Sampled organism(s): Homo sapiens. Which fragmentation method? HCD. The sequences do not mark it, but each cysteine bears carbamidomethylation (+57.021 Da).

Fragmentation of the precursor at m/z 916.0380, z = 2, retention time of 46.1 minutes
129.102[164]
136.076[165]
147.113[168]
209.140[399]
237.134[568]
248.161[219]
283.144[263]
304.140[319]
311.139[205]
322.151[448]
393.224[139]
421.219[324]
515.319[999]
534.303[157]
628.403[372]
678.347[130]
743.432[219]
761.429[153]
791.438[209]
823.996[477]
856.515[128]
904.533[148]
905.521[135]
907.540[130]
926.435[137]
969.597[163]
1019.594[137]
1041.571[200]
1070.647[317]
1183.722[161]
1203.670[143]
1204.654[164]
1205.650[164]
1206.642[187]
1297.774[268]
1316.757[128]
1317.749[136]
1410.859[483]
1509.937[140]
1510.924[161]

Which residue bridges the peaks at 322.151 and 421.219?
Gap: 99.068 | Match: valine (V) | Residue mass: 99.068

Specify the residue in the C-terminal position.
Lysine, i.e. K.

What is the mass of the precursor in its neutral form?
In daltons, 1830.061, from (m/z − 1.00728) × 2.

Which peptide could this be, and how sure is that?
SPHVLNLTLIDLPGITK
Certainty: near certain

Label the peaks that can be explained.
515.319 y5 | 237.134 internal HV | 1410.859 y13 | 823.996 y15²⁺ | 322.151 b3 | 209.140 internal HV-CO | 628.403 y6 | 421.219 b4 | 304.140 b3-H2O | 1070.647 y10 | 1297.774 y12 | 248.161 y2 | 743.432 y7 | 147.113 y1 | 129.102 y1-H2O | 969.597 y9 | 1183.722 y11 | 534.303 b5 | 761.429 b7 | 1203.670 b11 | 1509.937 y14 | 393.224 a4 | 856.515 y8 | 1316.757 b12